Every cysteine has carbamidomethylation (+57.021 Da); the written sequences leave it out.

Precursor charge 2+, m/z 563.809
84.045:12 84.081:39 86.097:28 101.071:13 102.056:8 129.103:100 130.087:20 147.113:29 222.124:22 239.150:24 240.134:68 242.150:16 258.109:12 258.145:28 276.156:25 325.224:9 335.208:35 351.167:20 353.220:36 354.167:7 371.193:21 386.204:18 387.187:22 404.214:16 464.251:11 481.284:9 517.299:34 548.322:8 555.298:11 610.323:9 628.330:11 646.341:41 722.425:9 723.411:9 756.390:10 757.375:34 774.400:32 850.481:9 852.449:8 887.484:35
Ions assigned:
- y1, 147.113
- y2, 276.156
- y3, 404.214
- y4, 517.299
- y5, 646.341
- y6, 774.400
- y7, 887.484
- b2, 240.134
- b3, 353.220
- b5, 610.323
- b6, 723.411
- y1-H2O, 129.103
- y1-NH3, 130.087
- y2-H2O, 258.145
- y3-H2O, 386.204
- y3-NH3, 387.187
- y5-H2O, 628.330
- y6-H2O, 756.390
- y6-NH3, 757.375
- b2-H2O, 222.124
- b3-H2O, 335.208
- b4-NH3, 464.251
- a1, 84.045
- a3, 325.224
- precursor-NH3²⁺, 555.298
- internal LQ, 242.150
- internal QE, 258.109
- internal LQE, 371.193
- imm(K-NH3), 84.081
- imm(L/I), 86.097
- imm(Q), 101.071
- imm(E), 102.056
Top candidate: (pyro)-QKLQELQEK (0.99)
Calculated monoisotopic mass: 1125.6030 Da | Explained intensity: 90% | Backbone bonds with an ion: 7 of 8 | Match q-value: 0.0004 | Protein: Apolipoprotein A-I (APOA1, A0A452S0P0) | Protein positions: 155-163 | Neutral mass: 1125.603 Da | Residues the ladder does not order: Q1-K2

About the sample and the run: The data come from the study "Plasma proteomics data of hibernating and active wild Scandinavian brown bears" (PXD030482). Organism of origin: Ursus arctos arctos. Sample conditions: material: blood plasma (EDTA); extract: 50K MWCO filter permeate. Digested with trypsin. MS instrument: Q Exactive HF | fragmentation: HCD.